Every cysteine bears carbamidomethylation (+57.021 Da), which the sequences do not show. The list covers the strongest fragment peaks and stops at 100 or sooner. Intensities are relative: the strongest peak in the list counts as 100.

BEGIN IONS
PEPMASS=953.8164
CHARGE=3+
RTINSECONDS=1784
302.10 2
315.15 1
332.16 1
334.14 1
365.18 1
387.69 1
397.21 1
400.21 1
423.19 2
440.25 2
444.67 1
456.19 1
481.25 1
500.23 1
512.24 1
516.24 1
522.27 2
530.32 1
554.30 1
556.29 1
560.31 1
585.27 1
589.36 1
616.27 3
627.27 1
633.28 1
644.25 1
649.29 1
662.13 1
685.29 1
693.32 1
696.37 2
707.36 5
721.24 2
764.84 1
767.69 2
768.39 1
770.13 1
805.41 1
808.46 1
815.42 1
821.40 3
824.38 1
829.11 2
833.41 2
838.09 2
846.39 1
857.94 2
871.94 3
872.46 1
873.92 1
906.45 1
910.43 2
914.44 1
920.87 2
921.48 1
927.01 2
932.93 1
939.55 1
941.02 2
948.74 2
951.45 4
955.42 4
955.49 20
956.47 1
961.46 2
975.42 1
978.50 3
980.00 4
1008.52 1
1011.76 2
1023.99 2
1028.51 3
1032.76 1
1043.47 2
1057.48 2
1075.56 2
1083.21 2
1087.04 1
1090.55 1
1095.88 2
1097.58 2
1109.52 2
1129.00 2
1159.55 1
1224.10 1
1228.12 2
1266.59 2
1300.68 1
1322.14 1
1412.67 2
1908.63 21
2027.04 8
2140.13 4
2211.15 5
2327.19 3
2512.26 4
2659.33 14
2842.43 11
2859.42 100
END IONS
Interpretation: SIFGEDALANVSIEKPVHQGPDAAVTGH
Est. probability: 90%
Close rivals: none in contention
PTMs: none
Chemical formula: C125H195N35O42
Precursor mass error: +2.6 ppm
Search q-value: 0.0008
Protein match: Coatomer subunit beta (Copb1, Q9JIF7)
Location: 899-926
Organism: Mus musculus
Measured neutral mass: 2858.427 Da
Peptide ends: one end was not made by the enzyme
Order not shown by the fragments: S1-I2, E5-D6, S12-E14, K15-Q19, G20-A24, V25-H28
What each peak is:
* 824.38 = y9
* 707.36 = y14++
* 871.94 = y17++
* 921.48 = y18++
* 978.50 = y19++
* 2027.04 = y20
* 2140.13 = y21
* 2211.15 = y22
* 1228.12 = y24++
* 2512.26 = y25
* 838.09 = y25+++
* 2659.33 = y26
* 649.29 = b6
* 833.41 = b8
* 1224.10 = b24++
* 1097.58 = y22-NH3++
* 516.24 = b5-H2O
* 1087.04 = b21-NH3++
* 2859.42 = prec

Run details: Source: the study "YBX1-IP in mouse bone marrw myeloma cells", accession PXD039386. The sample under study is from Mus musculus. Sample conditions: material: bone marrow myeloma cells; treatment: immunoprecipitation with anti-YBX1 antibody; extract: YBX1 immunoprecipitate, in-gel trypsin digest. Digestion of the proteins employed trypsin. Fragmentation was carried out by CID, with Q Exactive HF as the instrument.